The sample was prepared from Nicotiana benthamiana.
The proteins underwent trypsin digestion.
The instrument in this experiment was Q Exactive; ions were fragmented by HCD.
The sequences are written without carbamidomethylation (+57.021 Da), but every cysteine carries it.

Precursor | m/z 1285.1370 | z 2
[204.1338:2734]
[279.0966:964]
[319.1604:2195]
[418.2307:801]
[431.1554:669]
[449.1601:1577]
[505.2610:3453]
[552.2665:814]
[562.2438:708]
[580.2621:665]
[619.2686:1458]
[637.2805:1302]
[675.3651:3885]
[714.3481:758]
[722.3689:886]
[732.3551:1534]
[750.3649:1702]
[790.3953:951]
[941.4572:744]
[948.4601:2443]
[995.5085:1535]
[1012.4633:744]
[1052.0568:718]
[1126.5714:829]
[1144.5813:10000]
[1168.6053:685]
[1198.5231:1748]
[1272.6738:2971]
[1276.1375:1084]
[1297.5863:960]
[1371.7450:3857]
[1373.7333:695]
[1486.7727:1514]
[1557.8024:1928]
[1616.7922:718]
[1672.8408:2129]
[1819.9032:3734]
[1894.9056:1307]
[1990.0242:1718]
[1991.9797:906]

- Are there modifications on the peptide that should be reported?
  None.

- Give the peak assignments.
  204.1338 y2, 279.0966 b2, 319.1604 y3, 418.2307 y4, 505.2610 y5, 552.2665 a5, 562.2438 b5-H2O, 580.2621 b5, 619.2686 b6-H2O, 637.2805 b6, 675.3651 y7, 722.3689 a7, 732.3551 b7-H2O, 750.3649 b7, 790.3953 y8, 948.4601 y10, 995.5085 y20++, 1012.4633 b9, 1052.0568 y21++, 1126.5714 y12-H2O, 1144.5813 y12, 1198.5231 b11, 1272.6738 y13, 1276.1375 p-H2O++, 1297.5863 b12, 1371.7450 y14, 1486.7727 y15, 1557.8024 y16, 1672.8408 y17, 1819.9032 y18, 1894.9056 b18, 1990.0242 y20

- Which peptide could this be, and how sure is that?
  YDSTLGIFDADVKPVGTDGISVDGK (confidence 99%)